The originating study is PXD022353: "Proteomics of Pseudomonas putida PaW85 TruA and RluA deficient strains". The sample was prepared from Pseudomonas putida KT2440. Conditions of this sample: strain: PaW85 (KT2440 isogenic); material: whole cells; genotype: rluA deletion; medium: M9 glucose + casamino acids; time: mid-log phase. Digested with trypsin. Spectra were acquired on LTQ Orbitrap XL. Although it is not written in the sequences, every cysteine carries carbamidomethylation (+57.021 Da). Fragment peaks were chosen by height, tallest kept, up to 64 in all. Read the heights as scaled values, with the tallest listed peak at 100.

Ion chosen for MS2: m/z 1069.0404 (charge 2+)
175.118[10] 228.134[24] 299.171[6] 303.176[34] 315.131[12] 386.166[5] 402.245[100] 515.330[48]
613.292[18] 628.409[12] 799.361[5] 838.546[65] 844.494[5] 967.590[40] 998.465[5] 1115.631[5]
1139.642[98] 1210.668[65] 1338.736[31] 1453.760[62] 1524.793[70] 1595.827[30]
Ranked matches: {"VQADQAADQAGDEPLLIVQR": "probable"}
Mods: none; Monoisotopic mass: 2136.0811 Da; Precursor error: -7.0 ppm; Share of listed intensity explained: 99%; Bond coverage: 15 of 19; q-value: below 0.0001; From protein: Tetraacyldisaccharide 4'-kinase (lpxK, Q88LM9); Organism: Pseudomonas putida; Observed mass: 2136.066 Da; Residues the ladder does not order: V1-Q2, D4-Q5, G11-D12, P14-L15
Peaks accounted for: y1 = 175.12 | b2 = 228.13 | b3 = 299.17 | y2 = 303.18 | int QAD = 315.13 | int ADQA = 386.17 | y3 = 402.25 | y4 = 515.33 | b6 = 613.29 | y5 = 628.41 | b8 = 799.36 | y7 = 838.55 | y8 = 967.59 | b10 = 998.47 | y10 = 1139.64 | y11 = 1210.67 | y12 = 1338.74 | y13 = 1453.76 | y14 = 1524.79 | y15 = 1595.83